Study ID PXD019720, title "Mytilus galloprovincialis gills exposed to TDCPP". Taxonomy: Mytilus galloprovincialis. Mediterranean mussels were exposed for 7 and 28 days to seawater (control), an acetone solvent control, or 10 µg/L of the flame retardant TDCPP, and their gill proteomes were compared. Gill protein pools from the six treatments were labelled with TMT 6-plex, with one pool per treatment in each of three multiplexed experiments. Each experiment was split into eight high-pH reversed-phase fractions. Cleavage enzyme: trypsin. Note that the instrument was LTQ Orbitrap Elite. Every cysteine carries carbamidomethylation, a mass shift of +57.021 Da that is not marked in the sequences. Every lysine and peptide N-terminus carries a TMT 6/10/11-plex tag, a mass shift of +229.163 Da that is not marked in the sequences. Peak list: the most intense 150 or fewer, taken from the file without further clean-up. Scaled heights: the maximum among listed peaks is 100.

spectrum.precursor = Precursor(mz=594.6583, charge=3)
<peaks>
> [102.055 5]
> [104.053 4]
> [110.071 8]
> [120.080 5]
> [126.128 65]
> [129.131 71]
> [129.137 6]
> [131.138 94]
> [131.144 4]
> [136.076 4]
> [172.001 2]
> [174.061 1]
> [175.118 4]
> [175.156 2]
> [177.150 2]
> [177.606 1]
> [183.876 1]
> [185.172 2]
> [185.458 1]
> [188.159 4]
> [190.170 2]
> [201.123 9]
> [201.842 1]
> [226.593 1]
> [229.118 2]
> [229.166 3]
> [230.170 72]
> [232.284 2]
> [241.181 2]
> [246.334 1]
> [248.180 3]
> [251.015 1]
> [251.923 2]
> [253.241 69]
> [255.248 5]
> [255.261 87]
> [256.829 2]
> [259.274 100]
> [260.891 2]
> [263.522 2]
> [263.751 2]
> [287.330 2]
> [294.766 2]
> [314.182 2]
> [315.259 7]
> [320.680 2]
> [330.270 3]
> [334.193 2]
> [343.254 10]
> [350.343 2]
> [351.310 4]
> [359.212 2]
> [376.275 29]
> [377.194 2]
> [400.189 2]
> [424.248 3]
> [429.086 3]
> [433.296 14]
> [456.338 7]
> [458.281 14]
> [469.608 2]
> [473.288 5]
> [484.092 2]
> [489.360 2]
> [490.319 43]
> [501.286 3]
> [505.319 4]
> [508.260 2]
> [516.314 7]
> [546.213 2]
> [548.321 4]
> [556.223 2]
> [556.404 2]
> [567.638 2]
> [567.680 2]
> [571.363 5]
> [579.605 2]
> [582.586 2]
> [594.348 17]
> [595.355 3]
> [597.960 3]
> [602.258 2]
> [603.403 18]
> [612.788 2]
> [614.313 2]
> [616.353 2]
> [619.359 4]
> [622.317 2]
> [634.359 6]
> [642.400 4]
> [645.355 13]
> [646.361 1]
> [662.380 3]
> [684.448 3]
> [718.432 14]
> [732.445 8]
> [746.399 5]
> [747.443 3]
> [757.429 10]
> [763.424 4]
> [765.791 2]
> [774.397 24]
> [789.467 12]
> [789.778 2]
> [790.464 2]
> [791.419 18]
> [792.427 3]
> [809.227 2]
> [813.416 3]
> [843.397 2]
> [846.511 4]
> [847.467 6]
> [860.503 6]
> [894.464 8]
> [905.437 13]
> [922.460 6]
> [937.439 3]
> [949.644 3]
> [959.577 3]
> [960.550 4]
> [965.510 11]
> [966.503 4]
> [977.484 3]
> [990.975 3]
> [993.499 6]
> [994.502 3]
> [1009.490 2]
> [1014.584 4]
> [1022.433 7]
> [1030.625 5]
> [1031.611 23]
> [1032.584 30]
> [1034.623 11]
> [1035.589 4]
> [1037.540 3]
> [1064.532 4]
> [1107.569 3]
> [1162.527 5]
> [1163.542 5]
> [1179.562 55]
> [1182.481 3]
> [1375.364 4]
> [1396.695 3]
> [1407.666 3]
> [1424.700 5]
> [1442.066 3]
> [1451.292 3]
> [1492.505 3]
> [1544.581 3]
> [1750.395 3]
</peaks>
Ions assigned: [(131.14, "reporter"), (230.17, "intact tag"), (129.13, "reporter"), (126.13, "reporter"), (1179.56, "b8"), (490.32, "y2"), (376.28, "y1"), (774.40, "b4-NH3"), (603.40, "y3"), (791.42, "b4"), (718.43, "y4"), (905.44, "b5-NH3"), (645.36, "b3-NH3"), (789.47, "y5"), (965.51, "a6"), (894.46, "a5"), (516.31, "b2-NH3"), (129.14, "reporter"), (993.50, "b6"), (860.50, "y6"), (922.46, "b5"), (1162.53, "b8-NH3"), (473.29, "y2-NH3"), (120.08, "imm. F"), (102.06, "imm. E"), (104.05, "imm. M"), (763.42, "a4"), (1064.53, "b7"), (131.14, "reporter"), (662.38, "b3"), (1396.70, "y10"), (994.50, "b6 13C"), (792.43, "b4 13C"), (790.46, "y5 13C"), (646.36, "b3-NH3 13C")]
First choice: RFEEMAADINK, almost certain
PTMs: only the fixed ones
Theoretical neutral mass: 1780.9547 Da
Precursor error: -0.9 ppm
Bond coverage: 9 of 10
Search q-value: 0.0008
Precursor neutral mass: 1780.953 Da
Residues the ladder does not order: F2-E3